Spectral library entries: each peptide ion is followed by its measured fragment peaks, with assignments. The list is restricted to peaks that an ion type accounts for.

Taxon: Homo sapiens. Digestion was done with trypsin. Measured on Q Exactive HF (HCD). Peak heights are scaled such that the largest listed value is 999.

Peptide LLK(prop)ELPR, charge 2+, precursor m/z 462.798
86.097 999 L/I immonium
175.119 179 y_1
199.181 557 a_2
227.176 116 b_2
255.147 76 y_2-NH3
272.173 175 y_2
298.214 65 internal LK(prop)
349.714 244 y_5(2+)
385.256 208 y_3
406.258 128 y_6(2+)
411.300 81 b_3
427.257 53 internal LK(prop)E
514.300 555 y_4
698.421 993 y_5
811.509 224 y_6
Match confidence: 90%